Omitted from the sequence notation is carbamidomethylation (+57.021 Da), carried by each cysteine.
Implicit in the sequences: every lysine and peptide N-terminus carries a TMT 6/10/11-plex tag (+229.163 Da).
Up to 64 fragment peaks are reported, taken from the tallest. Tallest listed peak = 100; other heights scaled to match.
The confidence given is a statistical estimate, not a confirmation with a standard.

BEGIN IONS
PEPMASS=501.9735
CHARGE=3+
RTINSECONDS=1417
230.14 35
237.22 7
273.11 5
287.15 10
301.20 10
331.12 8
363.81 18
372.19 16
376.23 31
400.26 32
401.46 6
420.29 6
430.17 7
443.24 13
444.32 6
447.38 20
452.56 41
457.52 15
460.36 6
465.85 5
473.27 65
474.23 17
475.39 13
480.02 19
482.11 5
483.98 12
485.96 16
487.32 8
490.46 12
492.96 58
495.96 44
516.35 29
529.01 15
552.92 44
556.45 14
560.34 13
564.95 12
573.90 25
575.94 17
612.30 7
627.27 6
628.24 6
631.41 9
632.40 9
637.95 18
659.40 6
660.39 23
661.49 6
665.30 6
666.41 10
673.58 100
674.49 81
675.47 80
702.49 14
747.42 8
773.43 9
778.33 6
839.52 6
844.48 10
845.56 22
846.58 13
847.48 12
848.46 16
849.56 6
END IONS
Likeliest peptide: GIPYSQRPK, probability 0.99
Modified residues: only the fixed ones; Molecular formula: C63[13C]8H116N16[15N]2O17; Monoisotopic mass: 1502.8975 Da; Precursor mass error: +0.8 ppm; Explained intensity: 30%; Backbone bonds with an ion: 6 of 8; Stretches of unproven order: P3-Y4, Q6-R7
Fragment ions: y2 at 473.27, parent-18^3 at 495.96, y7^2 at 552.92, b2 at 400.26, y1 at 376.23, b7^2 at 516.35, b4 at 660.39, y2+i at 474.23, a2 at 372.19, b8^2 at 564.95, b1 at 287.15, y5 at 844.48, b5 at 747.42, y3-17 at 612.30, y2^2 at 237.22, b4+i at 661.49

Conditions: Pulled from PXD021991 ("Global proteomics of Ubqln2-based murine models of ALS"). The study covers Homo sapiens and Mus musculus. Conditions of this sample: material: hippocampus; tmt channels: Ubqln2 knockout and wild type littermates mixed; method: TMT10-plex SPS-MS3, Orbitrap Fusion; fraction: 2. Protein cleavage by trypsin. Fragmentation used: CID. Expect fragment mass errors of up to 0.5 m/z.